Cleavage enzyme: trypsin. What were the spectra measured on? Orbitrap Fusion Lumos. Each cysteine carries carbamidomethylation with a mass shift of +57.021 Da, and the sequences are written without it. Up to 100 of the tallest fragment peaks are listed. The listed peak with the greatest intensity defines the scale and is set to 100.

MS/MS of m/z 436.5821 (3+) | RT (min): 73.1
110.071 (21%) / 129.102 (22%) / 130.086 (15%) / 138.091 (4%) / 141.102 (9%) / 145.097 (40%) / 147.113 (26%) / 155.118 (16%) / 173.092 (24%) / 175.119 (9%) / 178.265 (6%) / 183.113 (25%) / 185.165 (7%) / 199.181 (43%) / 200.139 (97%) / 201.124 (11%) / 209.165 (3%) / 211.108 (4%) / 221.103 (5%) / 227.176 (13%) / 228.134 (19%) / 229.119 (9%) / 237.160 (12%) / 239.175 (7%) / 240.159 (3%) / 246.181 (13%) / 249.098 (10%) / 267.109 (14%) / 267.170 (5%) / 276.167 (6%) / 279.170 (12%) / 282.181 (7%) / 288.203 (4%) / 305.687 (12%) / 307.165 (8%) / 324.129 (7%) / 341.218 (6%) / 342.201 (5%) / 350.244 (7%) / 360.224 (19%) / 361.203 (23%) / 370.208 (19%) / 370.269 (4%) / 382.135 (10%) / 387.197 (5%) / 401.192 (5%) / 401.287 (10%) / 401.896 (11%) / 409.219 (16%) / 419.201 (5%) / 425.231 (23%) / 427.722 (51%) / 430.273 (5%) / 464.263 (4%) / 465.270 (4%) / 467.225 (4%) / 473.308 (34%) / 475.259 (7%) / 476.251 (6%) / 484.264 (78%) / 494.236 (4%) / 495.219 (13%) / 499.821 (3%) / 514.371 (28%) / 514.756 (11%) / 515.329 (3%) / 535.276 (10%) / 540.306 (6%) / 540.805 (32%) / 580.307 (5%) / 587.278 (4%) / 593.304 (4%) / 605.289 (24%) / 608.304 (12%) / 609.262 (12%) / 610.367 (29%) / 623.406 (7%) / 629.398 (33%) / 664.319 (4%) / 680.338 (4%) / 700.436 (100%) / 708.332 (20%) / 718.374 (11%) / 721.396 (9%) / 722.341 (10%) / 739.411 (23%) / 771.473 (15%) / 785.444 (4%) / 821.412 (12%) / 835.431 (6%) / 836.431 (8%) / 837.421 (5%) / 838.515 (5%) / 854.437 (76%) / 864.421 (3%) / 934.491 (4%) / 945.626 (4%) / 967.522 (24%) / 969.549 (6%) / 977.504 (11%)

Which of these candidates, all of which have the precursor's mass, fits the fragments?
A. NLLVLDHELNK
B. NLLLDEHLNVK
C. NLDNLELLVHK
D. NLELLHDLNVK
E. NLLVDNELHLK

Selected: B, NLLLDEHLNVK.

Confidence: 0.99
Fragment assignments: a2+ 200.14, y8++ 484.26, y7+ 854.44, y7++ 427.72, int. LL-CO 199.18, y4+ 473.31, y9++ 540.81, y5+ 610.37, y1+ 147.11, y8+ 967.52, y6+ 739.41, y6-H2O++ 361.20, y1-H2O+ 129.10, immonium H 110.07, y3+ 360.22, b2+ 228.13, y6++ 370.21, y1-NH3+ 130.09, int. EH 267.11, int. LDEH 495.22, int. LL 227.18, y2+ 246.18, y5++ 305.69, y4++ 237.16, int. LD-CO 201.12, int. DEH 382.14, int. EH-H2O 249.10, y6-H2O+ 721.40, int. LD 229.12, y7-H2O+ 836.43, y8-H2O++ 475.26, b7+ 835.43, b3+ 341.22, int. LLD 342.20, int. EHLN 494.24, int. HLNV 464.26, b2-NH3+ 211.11